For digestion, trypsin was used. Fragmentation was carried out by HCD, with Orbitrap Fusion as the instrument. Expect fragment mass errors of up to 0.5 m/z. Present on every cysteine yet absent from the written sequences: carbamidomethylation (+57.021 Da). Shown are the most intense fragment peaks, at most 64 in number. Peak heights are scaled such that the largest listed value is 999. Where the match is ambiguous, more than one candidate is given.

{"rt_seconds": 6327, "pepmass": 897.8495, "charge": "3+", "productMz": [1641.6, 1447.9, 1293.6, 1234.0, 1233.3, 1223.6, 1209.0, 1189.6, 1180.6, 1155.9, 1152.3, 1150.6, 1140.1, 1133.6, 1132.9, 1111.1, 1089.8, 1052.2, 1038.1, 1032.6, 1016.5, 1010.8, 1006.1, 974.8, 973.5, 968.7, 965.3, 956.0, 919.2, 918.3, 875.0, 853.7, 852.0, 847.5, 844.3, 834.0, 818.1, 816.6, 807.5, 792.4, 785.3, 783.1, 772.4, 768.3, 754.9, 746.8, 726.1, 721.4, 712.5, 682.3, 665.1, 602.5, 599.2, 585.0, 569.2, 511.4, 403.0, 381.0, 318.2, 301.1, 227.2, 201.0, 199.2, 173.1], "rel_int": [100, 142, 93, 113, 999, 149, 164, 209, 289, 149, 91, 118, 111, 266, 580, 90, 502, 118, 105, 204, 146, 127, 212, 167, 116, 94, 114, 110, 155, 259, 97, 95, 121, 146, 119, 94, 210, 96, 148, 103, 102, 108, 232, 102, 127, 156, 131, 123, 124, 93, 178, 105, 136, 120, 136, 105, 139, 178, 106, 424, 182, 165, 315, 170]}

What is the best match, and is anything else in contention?
ILSLSDDLSLALAAQSIRIEAPIPGK 99%

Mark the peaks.
a2 at 199.2; b2 at 227.2; y3 at 301.1; y5 at 511.4; y14(2+) at 726.1; y8-NH3 at 807.5; y16(2+) at 818.1; b17-H2O(2+) at 847.5; y17(2+) at 875.0; y18(2+) at 918.3; y19(2+) at 974.8; y20(2+) at 1032.6; y21(2+) at 1089.8; y22(2+) at 1132.9; b22(2+) at 1140.1; y11 at 1180.6; y23(2+) at 1189.6; b12-H2O at 1223.6; y24(2+) at 1233.3

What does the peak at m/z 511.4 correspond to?
m/z 511.4, ion y5, the last 5 residues (PIPGK), charge 1+.